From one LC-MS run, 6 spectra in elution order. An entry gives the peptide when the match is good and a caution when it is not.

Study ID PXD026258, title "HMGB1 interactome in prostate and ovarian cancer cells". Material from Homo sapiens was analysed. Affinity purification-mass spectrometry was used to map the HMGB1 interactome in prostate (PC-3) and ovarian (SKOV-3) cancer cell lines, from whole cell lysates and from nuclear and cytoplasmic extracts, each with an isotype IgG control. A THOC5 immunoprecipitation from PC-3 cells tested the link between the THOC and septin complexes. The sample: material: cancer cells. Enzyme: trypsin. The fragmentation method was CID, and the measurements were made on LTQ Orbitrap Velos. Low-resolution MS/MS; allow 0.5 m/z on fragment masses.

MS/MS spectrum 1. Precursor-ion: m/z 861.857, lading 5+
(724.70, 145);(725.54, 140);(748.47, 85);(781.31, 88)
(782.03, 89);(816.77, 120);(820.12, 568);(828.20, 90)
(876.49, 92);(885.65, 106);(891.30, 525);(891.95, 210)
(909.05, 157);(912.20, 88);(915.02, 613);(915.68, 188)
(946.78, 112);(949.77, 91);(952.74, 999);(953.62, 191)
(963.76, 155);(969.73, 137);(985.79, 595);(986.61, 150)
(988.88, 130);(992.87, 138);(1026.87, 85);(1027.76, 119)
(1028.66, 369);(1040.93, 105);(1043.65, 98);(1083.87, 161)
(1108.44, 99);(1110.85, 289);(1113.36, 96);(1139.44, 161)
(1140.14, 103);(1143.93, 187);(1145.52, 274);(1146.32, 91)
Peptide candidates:
1. TGDYPSLSATDIQVLALTYQLEAEFVGVSHLKQEPQKVK picked at isotope +2 (confidence 0.85)
Peaks accounted for: 820.12 (y21^3); 891.30 (y23^3); 915.02 (y24^3); 952.74 (y25^3); 985.79 (y26^3); 1028.66 (y27^3); 1083.87 (y19^2); 1108.44 (b11)

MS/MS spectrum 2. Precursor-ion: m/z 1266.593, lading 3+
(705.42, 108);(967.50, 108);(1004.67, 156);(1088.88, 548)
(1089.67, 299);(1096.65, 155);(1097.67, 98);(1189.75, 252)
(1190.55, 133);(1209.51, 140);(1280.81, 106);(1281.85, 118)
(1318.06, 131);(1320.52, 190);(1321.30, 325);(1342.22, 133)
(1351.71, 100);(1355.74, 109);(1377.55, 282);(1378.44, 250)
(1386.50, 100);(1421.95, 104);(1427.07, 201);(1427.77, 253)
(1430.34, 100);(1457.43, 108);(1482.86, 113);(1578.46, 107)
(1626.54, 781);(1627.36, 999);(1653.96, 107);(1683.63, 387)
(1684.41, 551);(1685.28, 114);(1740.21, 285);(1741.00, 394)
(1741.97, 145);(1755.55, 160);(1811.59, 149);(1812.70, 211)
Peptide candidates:
1. MWINPCAQVIFDSDPAPKDTSGAAALEMMSQAMIR picked at isotope +2 (confidence 0.50)
2. MWIN[+0.9840]PCAQVIFDSDPAPKDTSGAAALEMMSQAMIR picked at isotope +1 (confidence 0.25)
3. MWINPCAQ[+0.9840]VIFDSDPAPKDTSGAAALEMMSQAMIR picked at isotope +1 (confidence 0.10)
A deamidated peptide is hard to tell from a heavier isotope of the unmodified one.
Peaks accounted for for the first candidate: 705.42 (y6); 967.50 (y8); 1004.67 (y19^2); 1088.88 (y21^2); 1096.65 (y9); 1097.67 (y9+i); 1189.75 (y23^2); 1209.51 (y10); 1280.81 (y11); 1320.52 (y25^2); 1351.71 (y12); 1377.55 (y26^2); 1427.07 (y27^2); 1626.54 (y31^2); 1653.96 (b31^2); 1683.63 (y32^2); 1740.21 (y33^2); 1811.59 (b34^2)

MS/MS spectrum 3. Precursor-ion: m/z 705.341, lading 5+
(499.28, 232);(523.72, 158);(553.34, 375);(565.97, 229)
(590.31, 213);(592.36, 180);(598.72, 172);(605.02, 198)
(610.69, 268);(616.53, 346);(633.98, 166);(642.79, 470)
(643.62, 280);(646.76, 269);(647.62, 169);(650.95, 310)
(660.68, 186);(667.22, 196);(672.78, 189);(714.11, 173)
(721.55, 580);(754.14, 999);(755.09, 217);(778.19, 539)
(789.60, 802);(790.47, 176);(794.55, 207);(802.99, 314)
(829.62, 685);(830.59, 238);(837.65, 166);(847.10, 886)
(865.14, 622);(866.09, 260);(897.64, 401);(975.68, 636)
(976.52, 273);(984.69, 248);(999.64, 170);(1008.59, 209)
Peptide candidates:
1. GIKPQKDPDMAMEICATDAVDDMEEGLKVLMK picked at isotope +1 (confidence 0.90)
Peaks accounted for: 721.55 (b13^2); 754.14 (y13^2); 778.19 (b14^2); 789.60 (y14^2); 829.62 (b15^2); 847.10 (y15^2); 865.14 (b16^2); 897.64 (y16^2); 984.69 (y18^2); 999.64 (b19-18^2); 1008.59 (b19^2)

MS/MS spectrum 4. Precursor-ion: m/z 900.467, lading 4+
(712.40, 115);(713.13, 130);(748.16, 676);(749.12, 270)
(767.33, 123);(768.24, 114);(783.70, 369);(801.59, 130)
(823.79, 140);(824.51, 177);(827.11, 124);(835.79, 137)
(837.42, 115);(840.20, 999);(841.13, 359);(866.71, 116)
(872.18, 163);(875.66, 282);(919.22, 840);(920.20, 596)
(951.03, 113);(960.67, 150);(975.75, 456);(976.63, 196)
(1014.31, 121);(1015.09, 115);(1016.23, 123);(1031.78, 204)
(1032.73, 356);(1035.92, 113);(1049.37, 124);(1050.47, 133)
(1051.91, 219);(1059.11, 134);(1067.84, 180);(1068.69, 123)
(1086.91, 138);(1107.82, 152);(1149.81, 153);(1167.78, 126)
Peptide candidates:
1. SGEKPLLGGSLMEYAILSAIAAMNEPKTCSTTALK picked at isotope +3 (confidence 0.85)
Peaks accounted for: 712.40 (y13^2 or y21^3); 748.16 (y14^2); 783.70 (y15^2); 824.51 (y8); 840.20 (y16^2); 875.66 (y17^2); 919.22 (y18^2); 975.75 (y19^2); 1016.23 (b20^2); 1049.37 (y10); 1051.91 (b21^2); 1067.84 (y21^2)

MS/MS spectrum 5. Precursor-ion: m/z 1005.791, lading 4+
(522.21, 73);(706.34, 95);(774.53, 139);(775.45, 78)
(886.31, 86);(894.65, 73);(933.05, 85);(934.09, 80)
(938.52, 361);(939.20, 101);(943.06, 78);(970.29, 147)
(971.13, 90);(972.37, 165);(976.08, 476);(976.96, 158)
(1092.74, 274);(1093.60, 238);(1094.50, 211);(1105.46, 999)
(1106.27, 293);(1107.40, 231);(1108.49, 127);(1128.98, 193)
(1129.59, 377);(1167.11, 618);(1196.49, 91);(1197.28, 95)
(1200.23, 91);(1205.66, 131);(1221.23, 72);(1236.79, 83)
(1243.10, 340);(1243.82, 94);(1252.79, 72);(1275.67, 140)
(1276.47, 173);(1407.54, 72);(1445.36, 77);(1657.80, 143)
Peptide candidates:
1. GHVDILAPTVQELAALEKEAQTSFLHLGYLPNQLFR picked at isotope +1 (confidence 0.70)
2. GHVDILAPTVQELAALEKEAQTSFLHLGYLPN[Deamidated]QLFR (confidence 0.05)
A deamidated peptide is hard to tell from a heavier isotope of the unmodified one.
Peaks accounted for for the first candidate: 522.21 (b5); 706.34 (b7); 774.53 (y6); 886.31 (b9-18); 1105.46 (y29^3); 1128.98 (y30^3); 1167.11 (y31^3); 1196.49 (y20^2); 1243.10 (y33^3); 1252.79 (y21^2); 1657.80 (y29^2)

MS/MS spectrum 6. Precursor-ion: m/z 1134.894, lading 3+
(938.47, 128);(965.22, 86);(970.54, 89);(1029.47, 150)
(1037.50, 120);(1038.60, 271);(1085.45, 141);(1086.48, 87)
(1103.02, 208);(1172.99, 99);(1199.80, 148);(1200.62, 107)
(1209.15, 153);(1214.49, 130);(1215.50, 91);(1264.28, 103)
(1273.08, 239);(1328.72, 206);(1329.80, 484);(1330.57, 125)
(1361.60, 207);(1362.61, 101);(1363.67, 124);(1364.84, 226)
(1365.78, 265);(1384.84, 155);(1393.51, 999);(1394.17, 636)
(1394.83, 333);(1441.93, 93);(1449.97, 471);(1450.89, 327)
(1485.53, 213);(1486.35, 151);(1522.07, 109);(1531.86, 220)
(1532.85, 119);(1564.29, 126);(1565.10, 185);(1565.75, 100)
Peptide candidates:
1. FQSAAIGALQEASEAYLVGLFEDTNLCAIHAK with a sodium ion in place of a proton (+21.982 Da); the site is not settled (confidence 0.40)
Peaks accounted for: 965.22 (b19^2); 970.54 (y9); 1085.45 (y10); 1086.48 (y10+i); 1214.49 (y11); 1215.50 (y11+i); 1273.08 (y23^2); 1361.60 (y12); 1362.61 (y12+i); 1364.84 (y25^2); 1393.51 (y26^2); 1449.97 (y27^2); 1485.53 (y28^2); 1531.86 (y14); 1532.85 (y14+i); 1564.29 (y30^2)